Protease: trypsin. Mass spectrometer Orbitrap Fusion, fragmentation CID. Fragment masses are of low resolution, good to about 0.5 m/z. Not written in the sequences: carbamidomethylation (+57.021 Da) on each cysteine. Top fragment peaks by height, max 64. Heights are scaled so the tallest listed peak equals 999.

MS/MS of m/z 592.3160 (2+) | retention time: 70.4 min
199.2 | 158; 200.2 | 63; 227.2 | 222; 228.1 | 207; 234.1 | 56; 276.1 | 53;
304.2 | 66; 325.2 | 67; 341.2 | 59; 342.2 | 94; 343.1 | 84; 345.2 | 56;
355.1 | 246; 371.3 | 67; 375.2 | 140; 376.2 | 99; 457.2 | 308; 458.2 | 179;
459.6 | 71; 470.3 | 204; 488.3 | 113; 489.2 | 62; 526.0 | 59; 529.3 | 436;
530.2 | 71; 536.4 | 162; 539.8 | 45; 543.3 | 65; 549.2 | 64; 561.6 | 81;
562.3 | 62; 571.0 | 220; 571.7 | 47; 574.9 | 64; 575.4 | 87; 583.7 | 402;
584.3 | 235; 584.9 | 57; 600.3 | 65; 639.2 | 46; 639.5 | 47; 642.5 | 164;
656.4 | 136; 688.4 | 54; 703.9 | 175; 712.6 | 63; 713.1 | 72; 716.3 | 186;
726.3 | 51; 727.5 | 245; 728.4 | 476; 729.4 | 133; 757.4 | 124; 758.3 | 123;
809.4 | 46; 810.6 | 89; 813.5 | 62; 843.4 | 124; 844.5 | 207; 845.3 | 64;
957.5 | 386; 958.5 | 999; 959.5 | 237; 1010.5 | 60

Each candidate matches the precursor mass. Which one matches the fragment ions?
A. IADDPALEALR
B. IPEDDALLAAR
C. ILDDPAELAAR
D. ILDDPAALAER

Choose D, ILDDPAALAER.

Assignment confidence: 99%
Peaks accounted for:
* 199.2 = a2
* 227.2 = b2
* 304.2 = y2
* 325.2 = b3-NH3
* 342.2 = b3
* 375.2 = y3
* 457.2 = b4
* 470.3 = y4-H2O or y9-H2O^2
* 488.3 = y4
* 583.7 = parent-H2O^2
* 727.5 = y7
* 809.4 = b8
* 957.5 = y9